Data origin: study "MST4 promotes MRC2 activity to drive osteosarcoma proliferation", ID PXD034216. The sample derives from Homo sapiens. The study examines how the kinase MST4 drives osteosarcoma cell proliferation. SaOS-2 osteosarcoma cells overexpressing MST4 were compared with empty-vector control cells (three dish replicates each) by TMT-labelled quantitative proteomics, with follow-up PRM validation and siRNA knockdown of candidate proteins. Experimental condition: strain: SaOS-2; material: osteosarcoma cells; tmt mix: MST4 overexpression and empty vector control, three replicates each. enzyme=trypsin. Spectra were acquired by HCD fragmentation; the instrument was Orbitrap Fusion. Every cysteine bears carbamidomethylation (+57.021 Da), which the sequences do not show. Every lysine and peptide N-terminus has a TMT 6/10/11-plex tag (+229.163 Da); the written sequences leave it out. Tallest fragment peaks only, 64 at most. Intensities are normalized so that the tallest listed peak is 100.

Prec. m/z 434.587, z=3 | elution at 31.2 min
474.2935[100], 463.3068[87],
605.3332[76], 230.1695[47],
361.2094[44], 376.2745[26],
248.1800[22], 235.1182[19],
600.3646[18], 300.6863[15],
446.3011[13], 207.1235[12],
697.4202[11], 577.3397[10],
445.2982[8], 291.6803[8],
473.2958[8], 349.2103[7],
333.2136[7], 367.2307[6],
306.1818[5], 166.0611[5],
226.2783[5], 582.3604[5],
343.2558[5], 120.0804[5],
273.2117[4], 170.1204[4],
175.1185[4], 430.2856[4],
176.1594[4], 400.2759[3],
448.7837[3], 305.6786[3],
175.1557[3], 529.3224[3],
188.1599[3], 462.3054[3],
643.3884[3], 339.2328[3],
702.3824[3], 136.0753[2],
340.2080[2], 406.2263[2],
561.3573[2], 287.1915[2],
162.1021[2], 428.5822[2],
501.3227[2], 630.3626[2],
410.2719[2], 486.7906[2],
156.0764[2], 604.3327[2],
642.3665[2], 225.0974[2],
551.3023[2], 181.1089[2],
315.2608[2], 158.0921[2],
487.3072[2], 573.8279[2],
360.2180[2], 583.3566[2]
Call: MLMPHSK
Confidence: 0.99
Modifications: only the fixed ones | Monoisotopic mass: 1300.7401 Da | Explained intensity: 78% | Cleavages seen: 6 of 6 | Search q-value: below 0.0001 | Protein's organism: Homo sapiens | Order taken from the database: none
Peak annotations: 207.12 is PH-CO internal, 225.10 is HS internal, 230.17 is tag ion, 235.12 is PH internal, 291.68 is y3-H2O++, 300.69 is y3++, 333.21 is a1+, 340.21 is y4-H2O++, 349.21 is y4++, 361.21 is b1+, 376.27 is y1+, 428.58 is prec-H2O+++, 445.30 is y2-H2O+, 446.30 is a2+, 463.31 is y2+, 474.29 is b2+, 577.34 is a3+, 582.36 is y3-H2O+, 600.36 is y3+, 605.33 is b3+, 697.42 is y4+, 702.38 is b4+